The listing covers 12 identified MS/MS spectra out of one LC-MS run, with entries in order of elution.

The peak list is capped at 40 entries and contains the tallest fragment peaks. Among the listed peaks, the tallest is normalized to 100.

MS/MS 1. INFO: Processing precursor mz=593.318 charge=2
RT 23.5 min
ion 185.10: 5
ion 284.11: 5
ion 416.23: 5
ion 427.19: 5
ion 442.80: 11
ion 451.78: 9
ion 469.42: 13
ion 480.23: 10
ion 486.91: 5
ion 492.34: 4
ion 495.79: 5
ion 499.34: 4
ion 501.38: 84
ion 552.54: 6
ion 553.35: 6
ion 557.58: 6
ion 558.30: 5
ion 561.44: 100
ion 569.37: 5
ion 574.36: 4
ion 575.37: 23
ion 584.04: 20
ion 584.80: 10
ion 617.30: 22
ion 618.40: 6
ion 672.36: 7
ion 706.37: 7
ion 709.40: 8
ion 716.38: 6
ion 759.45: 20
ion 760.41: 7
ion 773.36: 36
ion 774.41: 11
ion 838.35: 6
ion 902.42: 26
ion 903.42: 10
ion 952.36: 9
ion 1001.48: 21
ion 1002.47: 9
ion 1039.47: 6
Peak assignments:
  480.23 y4
  617.30 y5 +H
  716.38 y6 +V
  773.36 y7 +G
  902.42 y8 +E
  451.78 y8²⁺
  1001.48 y9 +V
  501.38 y9²⁺
  185.10 b2 +AI
  284.11 b3 +V
  569.37 b6 +EGV
  706.37 b7 +H
  427.19 b8²⁺ +M[Oxidation]
  952.36 b9 +V
  1039.47 b10 +S
  442.80 y8-H2O²⁺
  492.34 y9-H2O²⁺
  618.40 y5 13C
  774.41 y7 13C
  903.42 y8 13C
  1002.47 y9 13C
Assignment: AIVEGVHM[Oxidation]VSK
Conf.: 0.99
Runners-up: none

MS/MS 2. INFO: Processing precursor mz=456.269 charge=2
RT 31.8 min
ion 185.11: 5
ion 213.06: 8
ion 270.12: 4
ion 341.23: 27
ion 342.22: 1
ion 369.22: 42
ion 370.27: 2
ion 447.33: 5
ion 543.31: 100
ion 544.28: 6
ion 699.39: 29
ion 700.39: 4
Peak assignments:
  543.31 y5
  699.39 y7 +GV
  213.06 b2 +LV
  270.12 b3 +G
  369.22 b4 +V
  185.11 a2
  447.33 p-H2O²⁺
  370.27 b4 13C
  544.28 y5 13C
  700.39 y7 13C
Assignment: LVGVPSSPR
Conf.: 0.90
Runners-up: none

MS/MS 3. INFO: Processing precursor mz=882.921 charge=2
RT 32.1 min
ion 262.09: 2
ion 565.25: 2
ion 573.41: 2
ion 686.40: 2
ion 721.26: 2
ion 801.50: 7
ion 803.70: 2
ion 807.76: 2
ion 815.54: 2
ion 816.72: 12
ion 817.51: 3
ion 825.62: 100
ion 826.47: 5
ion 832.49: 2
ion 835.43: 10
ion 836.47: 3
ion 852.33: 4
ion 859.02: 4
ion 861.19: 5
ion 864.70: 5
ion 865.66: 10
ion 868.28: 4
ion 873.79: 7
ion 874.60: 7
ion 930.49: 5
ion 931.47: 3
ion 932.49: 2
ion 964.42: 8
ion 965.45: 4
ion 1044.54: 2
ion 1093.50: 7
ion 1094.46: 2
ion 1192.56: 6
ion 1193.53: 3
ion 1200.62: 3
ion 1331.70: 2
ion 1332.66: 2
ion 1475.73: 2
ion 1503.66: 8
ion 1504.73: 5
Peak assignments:
  262.09 y2 +SR
  565.25 y5 +SSE
  721.26 y7 +GV
  835.43 y8 +N
  964.42 y9 +E
  1093.50 y10 +E
  1192.56 y11 +V
  825.62 y15²⁺
  573.41 b5
  801.50 b7 +VE
  930.49 b8 +E
  1044.54 b9 +N
  1200.62 b11 +GV
  1503.66 b14 +SSE
  816.72 y15-H2O²⁺
  836.47 y8 13C
  931.47 b8 13C
  965.45 y9 13C
  1094.46 y10 13C
  1193.53 y11 13C
  1504.73 b14 13C
Assignment: DSTIRVEENGVSSESR
Conf.: 0.99
Runners-up: none

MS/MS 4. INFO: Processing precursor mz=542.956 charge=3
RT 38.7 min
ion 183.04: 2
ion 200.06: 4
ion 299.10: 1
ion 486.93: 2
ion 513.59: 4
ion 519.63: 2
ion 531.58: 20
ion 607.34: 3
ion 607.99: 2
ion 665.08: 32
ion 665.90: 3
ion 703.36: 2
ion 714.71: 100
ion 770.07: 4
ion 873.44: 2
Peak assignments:
  607.34 y10²⁺
  665.08 y11²⁺ +D
  714.71 y12²⁺ +V
  200.06 b2 +AQ
  299.10 b3 +V
Assignment: AQVDQIQVEGDLRR
Conf.: 0.90
Runners-up: none

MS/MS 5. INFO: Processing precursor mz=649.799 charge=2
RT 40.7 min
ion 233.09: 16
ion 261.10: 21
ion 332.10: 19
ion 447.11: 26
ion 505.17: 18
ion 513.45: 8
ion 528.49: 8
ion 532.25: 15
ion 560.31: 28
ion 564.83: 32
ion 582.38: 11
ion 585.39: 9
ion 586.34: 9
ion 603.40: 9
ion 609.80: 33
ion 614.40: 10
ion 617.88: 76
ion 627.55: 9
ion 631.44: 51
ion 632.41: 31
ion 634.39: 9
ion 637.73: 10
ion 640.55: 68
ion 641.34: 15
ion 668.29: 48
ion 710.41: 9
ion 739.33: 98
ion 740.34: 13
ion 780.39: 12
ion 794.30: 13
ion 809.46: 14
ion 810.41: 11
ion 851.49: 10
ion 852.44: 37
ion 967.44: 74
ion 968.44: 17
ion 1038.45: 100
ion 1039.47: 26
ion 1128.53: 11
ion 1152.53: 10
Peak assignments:
  505.17 y4
  668.29 y5 +Y
  739.33 y6 +A
  852.44 y7 +I
  967.44 y8 +D
  1038.45 y9 +A
  261.10 b2 +M[Oxidation]L
  332.10 b3 +A
  447.11 b4 +D
  560.31 b5 +I
  631.44 b6 +A
  794.30 b7 +Y
  1152.53 b10 +NDE
  233.09 a2
  532.25 a5
  640.55 p-H2O²⁺
  740.34 y6 13C
  968.44 y8 13C
  1039.47 y9 13C
Assignment: M[Oxidation]LADIAYNDEK
Conf.: 0.99
Runners-up: none

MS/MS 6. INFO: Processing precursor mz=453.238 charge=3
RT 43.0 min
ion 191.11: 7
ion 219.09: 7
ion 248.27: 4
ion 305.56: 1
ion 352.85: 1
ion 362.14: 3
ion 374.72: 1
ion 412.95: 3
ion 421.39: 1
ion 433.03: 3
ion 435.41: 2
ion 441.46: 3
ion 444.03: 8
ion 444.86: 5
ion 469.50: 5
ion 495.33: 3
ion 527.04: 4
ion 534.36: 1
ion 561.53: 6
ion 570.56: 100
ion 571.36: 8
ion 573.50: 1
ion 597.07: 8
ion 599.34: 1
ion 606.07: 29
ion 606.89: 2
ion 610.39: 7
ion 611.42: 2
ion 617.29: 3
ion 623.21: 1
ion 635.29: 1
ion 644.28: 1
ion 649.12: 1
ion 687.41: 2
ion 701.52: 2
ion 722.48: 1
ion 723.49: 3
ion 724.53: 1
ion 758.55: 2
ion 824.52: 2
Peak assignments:
  495.33 y4
  248.27 y4²⁺
  610.39 y5 +D
  723.49 y6 +L
  824.52 y7 +T
  412.95 y7²⁺
  469.50 y8²⁺ +I
  527.04 y9²⁺ +D
  570.56 y10²⁺ +S
  606.07 y11²⁺ +A
  219.09 b2 +FA
  597.07 y11-H2O²⁺
  191.11 a2
  611.42 y5 13C
  724.53 y6 13C
Assignment: FASDITLDYKGK
Conf.: 0.99
Runners-up: none

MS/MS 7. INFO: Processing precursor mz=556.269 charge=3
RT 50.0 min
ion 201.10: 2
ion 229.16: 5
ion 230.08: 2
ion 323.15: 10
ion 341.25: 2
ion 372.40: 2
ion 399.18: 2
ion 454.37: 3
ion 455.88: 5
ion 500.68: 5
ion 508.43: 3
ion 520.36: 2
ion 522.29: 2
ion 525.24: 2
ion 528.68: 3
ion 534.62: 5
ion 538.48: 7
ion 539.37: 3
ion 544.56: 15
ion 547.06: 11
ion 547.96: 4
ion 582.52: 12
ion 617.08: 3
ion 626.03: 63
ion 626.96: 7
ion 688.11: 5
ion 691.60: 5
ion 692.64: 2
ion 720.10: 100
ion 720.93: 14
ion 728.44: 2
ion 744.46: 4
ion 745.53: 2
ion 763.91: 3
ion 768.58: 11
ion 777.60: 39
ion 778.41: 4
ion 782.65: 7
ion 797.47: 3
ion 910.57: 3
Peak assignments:
  525.24 y5
  500.68 y9²⁺
  582.52 y10²⁺ +Y
  626.03 y11²⁺ +S
  691.60 y12²⁺ +M
  720.10 y13²⁺ +G
  777.60 y14²⁺ +D
  229.16 b2 +LD
  768.58 y14-H2O²⁺
  399.18 b4-H2O
  201.10 a2
Assignment: LDGMSYSQLM[Oxidation]GALHK
Conf.: 0.98
Runners-up: none

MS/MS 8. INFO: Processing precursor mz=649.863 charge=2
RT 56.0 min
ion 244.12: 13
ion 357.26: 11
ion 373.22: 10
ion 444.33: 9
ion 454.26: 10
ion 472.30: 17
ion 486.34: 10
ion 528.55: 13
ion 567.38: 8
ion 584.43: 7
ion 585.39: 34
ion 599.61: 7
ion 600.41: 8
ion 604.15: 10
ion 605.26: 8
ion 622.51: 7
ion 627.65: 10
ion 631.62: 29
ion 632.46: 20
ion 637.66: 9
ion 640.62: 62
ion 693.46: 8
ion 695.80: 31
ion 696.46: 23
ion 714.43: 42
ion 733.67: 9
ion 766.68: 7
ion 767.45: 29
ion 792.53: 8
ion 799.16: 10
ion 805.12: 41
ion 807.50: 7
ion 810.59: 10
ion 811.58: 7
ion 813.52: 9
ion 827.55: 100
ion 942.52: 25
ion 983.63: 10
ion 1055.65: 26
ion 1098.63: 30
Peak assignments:
  244.12 y2 +PK
  357.26 y3 +I
  486.34 y4 +E
  714.43 y6 +EV
  827.55 y7 +L
  983.63 y9 +GV
  1098.63 y10 +D
  600.41 y11²⁺ +T
  373.22 b4
  472.30 b5 +V
  813.52 b8 +LEV
  942.52 b9 +E
  1055.65 b10 +I
  810.59 y7-NH3
  454.26 b5-H2O
  444.33 a5
  567.38 b6-H2O or y5-H2O
  585.39 y5 or b6
  696.46 y6-H2O or b7-H2O
  640.62 p-H2O²⁺
Assignment: VTDGVLEVEIPK
Conf.: 0.99
Runners-up: none

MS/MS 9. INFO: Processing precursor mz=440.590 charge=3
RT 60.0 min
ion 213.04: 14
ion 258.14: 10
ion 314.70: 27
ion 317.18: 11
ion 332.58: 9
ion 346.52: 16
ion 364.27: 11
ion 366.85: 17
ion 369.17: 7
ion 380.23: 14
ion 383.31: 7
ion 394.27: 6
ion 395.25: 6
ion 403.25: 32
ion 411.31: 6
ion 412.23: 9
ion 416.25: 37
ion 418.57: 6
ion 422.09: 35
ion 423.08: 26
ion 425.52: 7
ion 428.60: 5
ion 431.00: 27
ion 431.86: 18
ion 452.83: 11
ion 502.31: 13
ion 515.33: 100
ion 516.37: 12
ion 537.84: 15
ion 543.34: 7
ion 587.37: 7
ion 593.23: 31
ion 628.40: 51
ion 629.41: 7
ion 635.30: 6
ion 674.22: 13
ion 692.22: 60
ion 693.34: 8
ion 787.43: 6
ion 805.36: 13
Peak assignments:
  317.18 y3 +AVK
  416.25 y4 +V
  515.33 y5 +V
  258.14 y5²⁺
  628.40 y6 +I
  314.70 y6²⁺
  364.27 y7²⁺ +V
  422.09 y8²⁺ +D
  543.34 y11²⁺ +SVG
  593.23 b6
  692.22 b7 +V
  346.52 b7²⁺
  805.36 b8 +I
  403.25 b8²⁺
  452.83 b9²⁺ +V
  502.31 b10²⁺ +V
  537.84 b11²⁺ +A
  587.37 b12²⁺ +V
  787.43 b8-H2O
  394.27 b8-H2O²⁺
  516.37 y5 13C
  629.41 y6 13C
  693.34 b7 13C
Assignment: YASVGDVIVVAVK
Conf.: 0.99
Runners-up: none

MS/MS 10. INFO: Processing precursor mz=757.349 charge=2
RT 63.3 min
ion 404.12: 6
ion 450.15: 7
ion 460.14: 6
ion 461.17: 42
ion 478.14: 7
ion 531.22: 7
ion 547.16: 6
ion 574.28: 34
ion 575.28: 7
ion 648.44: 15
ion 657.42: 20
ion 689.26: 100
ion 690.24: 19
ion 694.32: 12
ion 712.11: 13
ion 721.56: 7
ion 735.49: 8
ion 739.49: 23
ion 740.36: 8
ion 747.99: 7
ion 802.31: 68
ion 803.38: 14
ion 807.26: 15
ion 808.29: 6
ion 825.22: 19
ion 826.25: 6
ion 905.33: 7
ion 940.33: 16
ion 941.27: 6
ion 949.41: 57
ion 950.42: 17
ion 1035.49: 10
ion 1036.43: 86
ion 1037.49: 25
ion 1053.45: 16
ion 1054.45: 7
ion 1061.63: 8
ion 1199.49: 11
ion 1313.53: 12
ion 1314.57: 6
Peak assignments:
  404.12 y3 +NDR
  461.17 y4 +G
  574.28 y5 +L
  689.26 y6 +D
  802.31 y7 +I
  949.41 y8 +F
  1036.43 y9 +S
  1199.49 y10 +Y
  1313.53 y12 +GG
  657.42 y12²⁺
  478.14 b5
  712.11 b7 +SF
  825.22 b8 +I
  940.33 b9 +D
  1053.45 b10 +L
  648.44 y12-H2O²⁺
  460.14 b5-H2O
  547.16 b6-H2O
  694.32 b7-H2O
  807.26 b8-H2O
  1035.49 b10-H2O
  450.15 a5
  575.28 y5 13C
  690.24 y6 13C
  803.38 y7 13C
  826.25 b8 13C
  941.27 b9 13C
  950.42 y8 13C
  1037.49 y9 13C
  1054.45 b10 13C
  1314.57 y12 13C
Assignment: AEGGYSFIDLGNDR
Conf.: 0.99
Runners-up: none

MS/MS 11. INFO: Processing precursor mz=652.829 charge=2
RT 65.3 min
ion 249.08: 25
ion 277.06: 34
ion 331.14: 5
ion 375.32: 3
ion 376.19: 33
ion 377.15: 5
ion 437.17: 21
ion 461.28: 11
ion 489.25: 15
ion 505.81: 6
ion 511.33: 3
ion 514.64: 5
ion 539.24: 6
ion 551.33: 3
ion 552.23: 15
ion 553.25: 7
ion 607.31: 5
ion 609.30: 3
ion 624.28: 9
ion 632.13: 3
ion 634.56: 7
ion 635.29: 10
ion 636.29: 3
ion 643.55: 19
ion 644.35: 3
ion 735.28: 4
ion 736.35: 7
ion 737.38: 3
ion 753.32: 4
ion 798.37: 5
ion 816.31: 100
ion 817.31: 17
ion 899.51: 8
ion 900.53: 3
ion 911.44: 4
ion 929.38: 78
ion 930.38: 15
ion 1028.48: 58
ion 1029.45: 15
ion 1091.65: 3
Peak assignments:
  437.17 y3 +FDR
  552.23 y4 +D
  816.31 y6 +YT
  929.38 y7 +L
  1028.48 y8 +V
  514.64 y8²⁺
  277.06 b2 +YL
  376.19 b3 +V
  489.25 b4 +L
  753.32 b6 +YT
  798.37 y6-H2O
  911.44 y7-H2O
  505.81 y8-H2O²⁺
  735.28 b6-H2O
  736.35 b6-NH3
  249.08 a2
  461.28 a4
  624.28 a5
  635.29 y5-H2O or b5-NH3
  643.55 p-H2O²⁺
  377.15 b3 13C
  553.25 y4 13C
  737.38 b6-NH3 13C
  817.31 y6 13C
  930.38 y7 13C
  1029.45 y8 13C
Assignment: YLVLYTDFDR
Conf.: 0.99
Runners-up: none

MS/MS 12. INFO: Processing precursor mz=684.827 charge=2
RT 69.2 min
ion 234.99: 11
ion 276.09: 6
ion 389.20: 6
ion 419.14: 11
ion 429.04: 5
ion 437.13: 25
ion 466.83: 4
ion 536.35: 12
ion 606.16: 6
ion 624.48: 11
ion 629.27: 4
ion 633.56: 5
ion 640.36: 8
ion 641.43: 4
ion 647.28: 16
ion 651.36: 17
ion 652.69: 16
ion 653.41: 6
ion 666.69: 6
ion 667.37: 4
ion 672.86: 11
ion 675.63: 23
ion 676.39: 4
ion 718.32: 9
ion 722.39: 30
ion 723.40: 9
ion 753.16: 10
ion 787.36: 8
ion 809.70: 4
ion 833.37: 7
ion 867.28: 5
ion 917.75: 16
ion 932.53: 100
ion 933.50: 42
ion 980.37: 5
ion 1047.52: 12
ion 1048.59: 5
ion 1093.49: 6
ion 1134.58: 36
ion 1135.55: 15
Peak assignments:
  276.09 y2 +TR
  389.20 y3 +L
  536.35 y4 +F
  651.36 y5 +D
  722.39 y6 +A
  932.53 y8 +PI
  466.83 y8²⁺
  1047.52 y9 +D
  1134.58 y10 +S
  234.99 b2 +SM[Oxidation]
  437.13 b4 +SD
  647.28 b6 +PI
  718.32 b7 +A
  833.37 b8 +D
  980.37 b9 +F
  1093.49 b10 +L
  419.14 b4-H2O
  629.27 b6-H2O
  675.63 p-H2O²⁺
  723.40 y6 13C
  933.50 y8 13C
  1048.59 y9 13C
  1135.55 y10 13C
Assignment: SM[Oxidation]SDPIADFLTR
Conf.: 0.99
Runners-up: none

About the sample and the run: The enzyme used for digestion was trypsin. Peptides were fragmented with CID and the spectra were recorded on LTQ Orbitrap Velos. Fragments were measured at unit resolution, so match them within 0.5 m/z.